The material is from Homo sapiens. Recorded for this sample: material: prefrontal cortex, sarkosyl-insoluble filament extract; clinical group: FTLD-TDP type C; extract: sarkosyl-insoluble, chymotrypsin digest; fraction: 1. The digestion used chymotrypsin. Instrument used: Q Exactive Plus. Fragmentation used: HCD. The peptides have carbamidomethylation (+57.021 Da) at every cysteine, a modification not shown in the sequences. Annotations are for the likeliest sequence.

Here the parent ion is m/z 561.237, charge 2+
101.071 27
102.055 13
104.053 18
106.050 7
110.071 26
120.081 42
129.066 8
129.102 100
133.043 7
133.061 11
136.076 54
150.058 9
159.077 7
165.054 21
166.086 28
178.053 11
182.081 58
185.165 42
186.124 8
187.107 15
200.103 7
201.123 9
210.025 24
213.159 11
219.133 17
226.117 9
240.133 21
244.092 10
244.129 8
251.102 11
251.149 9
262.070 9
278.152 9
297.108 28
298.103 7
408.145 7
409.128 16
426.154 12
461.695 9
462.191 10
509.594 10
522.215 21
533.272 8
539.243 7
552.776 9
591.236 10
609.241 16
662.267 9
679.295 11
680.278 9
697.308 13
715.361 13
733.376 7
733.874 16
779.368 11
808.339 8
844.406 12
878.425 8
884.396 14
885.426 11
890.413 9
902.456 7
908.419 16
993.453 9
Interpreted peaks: 182.08 = y1+ +Y, 297.11 = y2+ +D, 426.15 = b3+ +QCH, 539.24 = b4+ +L, 697.31 = b6+ +SA, 408.15 = b3-H2O+, 409.13 = b3-NH3+, 522.22 = b4-NH3+, 609.24 = b5-NH3+, 679.30 = b6-H2O+, 680.28 = b6-NH3+, 808.34 = b7-NH3+, 461.70 = b8-H2O++, 462.19 = b8-NH3++, 101.07 = a1+, 110.07 = H immonium, 133.04 = C(cam) immonium, 136.08 = Y immonium
Possible peptides:
  QCHLSAQDY (99%)
Modified residues: only the fixed ones; Formula: C46H68N14O17S; Calculated monoisotopic mass: 1120.4608 Da; Intensity explained: 33%; Backbone bonds with an ion: 5 of 8; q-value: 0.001; Precursor neutral mass: 1120.459 Da; Order taken from the database: Q1-H3, S5-A6